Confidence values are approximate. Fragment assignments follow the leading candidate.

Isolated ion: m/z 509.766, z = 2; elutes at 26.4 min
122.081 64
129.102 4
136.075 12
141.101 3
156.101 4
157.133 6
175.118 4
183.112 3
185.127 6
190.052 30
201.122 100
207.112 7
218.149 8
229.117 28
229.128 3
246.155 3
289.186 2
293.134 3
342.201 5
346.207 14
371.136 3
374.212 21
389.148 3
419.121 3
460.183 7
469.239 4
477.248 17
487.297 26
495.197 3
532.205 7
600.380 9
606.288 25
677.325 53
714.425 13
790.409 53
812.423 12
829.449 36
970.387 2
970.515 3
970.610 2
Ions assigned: 218.149: y2; 289.186: y3; 346.207: y4; 477.248: y5; 606.288: y6; 677.325: y7; 790.409: y8; 229.117: b2; 342.201: b3; 129.102: y1-H2O; 201.122: a2; 157.133: internal LA-CO; 185.127: internal LA; 389.148: internal AEMG
Putative peptide: DILAEMGAAK (0.99)
Calculated monoisotopic mass: 1017.5165 Da; Matched intensity: 53%; Bonds covered: 7 of 9; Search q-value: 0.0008; Protein: Bifunctional phosphopantothenoylcysteine decarboxylase-phosphopantothenate synthase (SS50377_11314, V6LXQ4); Protein's organism: Spironucleus salmonicida; Residues whose order the peaks leave open: D1-I2, A9-K10

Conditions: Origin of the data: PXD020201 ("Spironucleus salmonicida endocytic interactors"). Species of origin: Spironucleus salmonicida. Native anti-HA co-immunoprecipitation from wild-type and HA-CHC transgenic S. salmonicida trophozoites without cross-linking; SDS-PAGE, Instant blue staining, in-gel trypsin digestion; label-free LC-MS/MS on Orbitrap Fusion Lumos; Scaffold spectral-count filtering. Sample details: extract: native anti-HA co-immunoprecipitation eluate. Protein digestion was performed with trypsin. Data acquired on Orbitrap Fusion Lumos.